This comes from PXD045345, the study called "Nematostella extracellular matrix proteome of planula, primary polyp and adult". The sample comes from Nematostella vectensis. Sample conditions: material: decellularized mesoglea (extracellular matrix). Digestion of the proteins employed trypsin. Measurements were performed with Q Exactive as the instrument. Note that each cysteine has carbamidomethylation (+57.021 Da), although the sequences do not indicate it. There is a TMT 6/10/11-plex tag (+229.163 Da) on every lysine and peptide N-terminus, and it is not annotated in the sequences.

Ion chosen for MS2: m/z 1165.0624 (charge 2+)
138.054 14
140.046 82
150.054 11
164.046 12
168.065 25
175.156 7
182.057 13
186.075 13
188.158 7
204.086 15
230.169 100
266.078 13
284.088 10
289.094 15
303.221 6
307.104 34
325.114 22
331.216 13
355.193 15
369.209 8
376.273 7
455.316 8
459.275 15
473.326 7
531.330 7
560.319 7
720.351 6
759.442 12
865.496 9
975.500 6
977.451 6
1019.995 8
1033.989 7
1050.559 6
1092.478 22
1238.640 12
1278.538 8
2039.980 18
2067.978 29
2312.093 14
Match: TQTCQEDGEWSGTKPF, probability 0.99
Modifications: only the fixed ones; Calculated monoisotopic mass: 2328.1098 Da; Precursor mass error: +0.2 ppm; Bonds covered: 9 of 15; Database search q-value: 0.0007; Source protein: Sushi domain-containing protein (NEMVEDRAFT_v1g95035, A7RVR0); Position in protein: 193-208; Protein's organism: Nematostella vectensis; Precursor neutral mass: 2328.110 Da; Peptide ends: one end was not made by the enzyme; Order taken from the database: Q5-E6, G8-E9, S11-K14, P15-F16
Annotated peaks: 865.496 y6, 331.216 b1, 459.275 b2, 560.319 b3, 720.351 b4, 977.451 b6, 1092.478 b7, 1278.538 b9, 1033.989 b14²⁺, 303.221 a1, 230.169 whole tag